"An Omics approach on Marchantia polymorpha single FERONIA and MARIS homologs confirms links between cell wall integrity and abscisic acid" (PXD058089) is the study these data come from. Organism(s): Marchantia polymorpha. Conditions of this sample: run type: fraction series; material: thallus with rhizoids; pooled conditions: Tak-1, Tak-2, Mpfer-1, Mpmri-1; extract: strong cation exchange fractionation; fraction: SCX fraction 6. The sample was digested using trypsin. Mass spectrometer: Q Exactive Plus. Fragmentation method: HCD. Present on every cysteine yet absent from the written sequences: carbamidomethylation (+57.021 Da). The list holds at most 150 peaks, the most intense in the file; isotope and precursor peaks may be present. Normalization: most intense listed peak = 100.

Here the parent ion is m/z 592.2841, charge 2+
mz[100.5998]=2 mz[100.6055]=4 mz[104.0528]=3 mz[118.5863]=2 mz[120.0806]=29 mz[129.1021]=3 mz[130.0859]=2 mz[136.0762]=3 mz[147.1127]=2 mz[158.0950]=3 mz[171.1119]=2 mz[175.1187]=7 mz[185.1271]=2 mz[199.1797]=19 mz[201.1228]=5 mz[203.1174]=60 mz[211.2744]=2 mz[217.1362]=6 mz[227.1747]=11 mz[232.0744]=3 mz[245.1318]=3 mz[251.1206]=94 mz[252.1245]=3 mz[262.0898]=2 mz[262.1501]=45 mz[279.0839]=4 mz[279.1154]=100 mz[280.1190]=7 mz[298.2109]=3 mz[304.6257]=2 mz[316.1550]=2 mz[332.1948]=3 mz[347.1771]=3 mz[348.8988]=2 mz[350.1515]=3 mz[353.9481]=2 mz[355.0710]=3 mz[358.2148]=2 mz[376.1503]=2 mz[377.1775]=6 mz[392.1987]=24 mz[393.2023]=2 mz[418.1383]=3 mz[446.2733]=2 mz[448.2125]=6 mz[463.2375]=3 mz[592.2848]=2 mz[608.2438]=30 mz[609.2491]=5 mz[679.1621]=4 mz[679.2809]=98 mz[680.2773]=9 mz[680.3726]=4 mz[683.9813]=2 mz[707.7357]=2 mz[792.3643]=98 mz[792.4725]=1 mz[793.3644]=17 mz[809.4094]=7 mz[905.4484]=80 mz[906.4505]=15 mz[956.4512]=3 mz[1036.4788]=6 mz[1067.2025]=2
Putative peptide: FMIIACADSR
Match probability: 99%
Next best: n/a
PTMs: only the fixed ones
Matched intensity: 83%
Bond coverage: 9 of 9
Residues the ladder does not order: none
Ion assignments:
mz,ion
175.1187,y1
262.1501,y2
377.1775,y3
448.2125,y4
608.2438,y5
304.6257,y5(2+)
679.2809,y6
792.3643,y7
905.4484,y8
1036.4788,y9
279.1154,b2
392.1987,b3
251.1206,a2
592.2848,p(2+)
185.1271,internal IA
199.1797,internal II-28
217.1362,internal MI-28
227.1747,internal II
232.0744,internal AC
245.1318,internal MI
298.2109,internal IIA
358.2148,internal MII
418.1383,internal ACAD
104.0528,immonium M
120.0806,immonium F
252.1245,a2 iso1
280.1190,b2 iso1
393.2023,b3 iso1
609.2491,y5 iso1
793.3644,y7 iso1
906.4505,y8 iso1